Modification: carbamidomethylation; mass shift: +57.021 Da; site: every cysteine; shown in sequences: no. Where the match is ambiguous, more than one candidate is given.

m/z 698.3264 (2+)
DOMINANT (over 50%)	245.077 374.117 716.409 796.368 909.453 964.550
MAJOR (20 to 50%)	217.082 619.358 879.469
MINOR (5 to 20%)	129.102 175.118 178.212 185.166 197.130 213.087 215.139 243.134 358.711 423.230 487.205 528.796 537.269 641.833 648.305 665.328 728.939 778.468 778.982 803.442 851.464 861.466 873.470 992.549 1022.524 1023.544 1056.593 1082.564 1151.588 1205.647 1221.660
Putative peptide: DEELLMQNFEK
Probability correct: 0.99
Next best: none in contention
Monoisotopic mass: 1394.6388 Da
Precursor error: -0.4 ppm
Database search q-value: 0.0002
Measured neutral mass: 1394.638 Da
Residues whose order the peaks leave open: D1-E2, F9-K11
Assignments: y1-18 129.102, internal EL-28 215.139, a2 217.082, internal EL 243.134, b2 245.077, b3 374.117, y3 423.230, b4 487.205, y4 537.269, y5-17 648.305, y5 665.328, y6 796.368, y7 909.453, y8 1022.524, y9 1151.588

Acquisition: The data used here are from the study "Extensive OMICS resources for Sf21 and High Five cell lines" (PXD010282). Species in the dataset: Spodoptera frugiperda and Trichoplusia ni. Sample details: strain: High Five; material: cells; extract: tryptic peptides, high pH reversed-phase prefractionated; method: MaxQuant Andromeda peak list, HCD FTMS. The peptides result from digestion with trypsin. Note that fragments of known charge are reported as if singly charged.